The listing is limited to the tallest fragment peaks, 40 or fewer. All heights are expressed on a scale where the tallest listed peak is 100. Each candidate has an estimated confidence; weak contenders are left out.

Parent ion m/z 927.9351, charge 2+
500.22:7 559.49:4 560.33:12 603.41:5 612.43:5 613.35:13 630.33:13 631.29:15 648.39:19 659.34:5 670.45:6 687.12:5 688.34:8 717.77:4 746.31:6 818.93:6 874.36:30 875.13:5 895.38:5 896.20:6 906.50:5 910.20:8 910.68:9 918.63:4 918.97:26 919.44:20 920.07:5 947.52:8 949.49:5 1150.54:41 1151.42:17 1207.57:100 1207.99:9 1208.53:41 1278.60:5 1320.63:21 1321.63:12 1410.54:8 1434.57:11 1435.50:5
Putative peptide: FATTNLGPM[Oxidation]C[Carbamidomethyl]SVDNLAK (prob. 99%)
PTMs: oxidation on M9 and carbamidomethylation on C10
Molecular formula: C78H127N21O27S2
Protein's organism: Prymnesium parvum
Observed mass: 1853.856 Da
Stretches of unproven order: F1-A2, P8-M9, N14-K17
Labelled peaks: 1207.57 is y11, 1150.54 is y10, 918.97 is precursor-H2O^2, 1320.63 is y12, 648.39 is b6, 1151.42 is y10 isotope, 631.29 is b6-NH3, 630.33 is b6-H2O, 1321.63 is y12 isotope, 560.33 is y5, 1434.57 is y13, 688.34 is b7-NH3, 1410.54 is b13, 818.93 is y15^2, 746.31 is y7, 1278.60 is b12-NH3, 906.50 is y8, 659.34 is y6, 949.49 is b9, 1435.50 is y13 isotope, 717.77 is y13^2

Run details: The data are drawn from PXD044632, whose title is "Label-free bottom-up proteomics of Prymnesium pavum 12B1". Sample species: Prymnesium parvum. Sample details: strain: 12B1; material: lyophilized cell pellet; extract: tryptic peptides (urea/SDS lysate). Protease for the digest: trypsin. Recorded with CID fragmentation (instrument: Orbitrap Fusion). Expect fragment mass errors of up to 0.5 m/z.